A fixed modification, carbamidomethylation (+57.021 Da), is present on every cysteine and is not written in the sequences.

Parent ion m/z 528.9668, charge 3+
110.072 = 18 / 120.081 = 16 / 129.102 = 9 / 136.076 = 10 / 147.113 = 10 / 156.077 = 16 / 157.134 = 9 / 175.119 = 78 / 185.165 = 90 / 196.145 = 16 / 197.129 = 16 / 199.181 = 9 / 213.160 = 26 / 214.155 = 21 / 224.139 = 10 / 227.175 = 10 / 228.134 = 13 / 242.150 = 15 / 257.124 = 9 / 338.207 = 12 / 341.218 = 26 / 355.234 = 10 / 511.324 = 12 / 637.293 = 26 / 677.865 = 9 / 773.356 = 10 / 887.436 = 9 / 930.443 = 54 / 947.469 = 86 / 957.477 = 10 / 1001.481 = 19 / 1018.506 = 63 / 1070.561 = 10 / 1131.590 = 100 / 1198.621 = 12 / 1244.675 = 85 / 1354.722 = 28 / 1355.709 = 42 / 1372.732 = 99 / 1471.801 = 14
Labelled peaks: 136.076 imm Y, 175.119 y1+, 185.165 a2+, 199.181 internal LL-CO, 213.160 b2+, 214.155 internal QL-CO, 227.175 internal LL, 228.134 internal VQ, 242.150 internal QL, 341.218 b3+, 355.234 internal QLL, 637.293 y5+, 677.865 y12-H2O++, 930.443 y8-NH3+, 947.469 y8+, 1001.481 y9-NH3+, 1018.506 y9+, 1131.590 y10+, 1244.675 y11+, 1354.722 y12-H2O+, 1355.709 y12-NH3+, 1372.732 y12+, 1471.801 y13+
Putative IDs:
1. LVQLLAPGRPYSDR | 0.99
Elemental formula: C71H117N21O20
Calculated mass: 1583.8784 Da
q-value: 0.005
Specificity: one end was not made by the enzyme

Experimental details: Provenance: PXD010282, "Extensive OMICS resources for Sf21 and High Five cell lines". Organisms in this study: Spodoptera frugiperda and Trichoplusia ni. The digesting enzyme was trypsin. These are deconvoluted peaks, so an ion of higher charge, the precursor included, can appear at its 1+ m/z.